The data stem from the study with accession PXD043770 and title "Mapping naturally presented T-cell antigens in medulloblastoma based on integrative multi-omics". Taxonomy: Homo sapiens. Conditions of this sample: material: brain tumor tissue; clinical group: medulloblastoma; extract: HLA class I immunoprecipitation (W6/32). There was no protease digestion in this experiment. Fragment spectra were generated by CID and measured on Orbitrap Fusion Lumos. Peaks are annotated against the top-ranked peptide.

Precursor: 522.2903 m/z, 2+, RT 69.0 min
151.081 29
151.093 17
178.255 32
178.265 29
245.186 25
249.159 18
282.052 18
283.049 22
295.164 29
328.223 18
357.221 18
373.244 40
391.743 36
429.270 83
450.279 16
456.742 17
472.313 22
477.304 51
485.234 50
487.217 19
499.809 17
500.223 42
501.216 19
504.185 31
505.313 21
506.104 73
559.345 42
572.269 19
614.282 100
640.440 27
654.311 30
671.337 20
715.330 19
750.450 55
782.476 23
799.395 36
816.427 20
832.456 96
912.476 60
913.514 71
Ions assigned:
245.186	y2
373.244	y3
472.313	y4
559.345	y5
485.234	b5
572.269	b6
671.337	b7
799.395	b8
912.476	b9
654.311	b7-NH3
Rank 1: AELGNSVQLI
Assignment confidence: 80%
Runners-up: GLSEGQVQLL (15%)
Observed mass: 1042.566 Da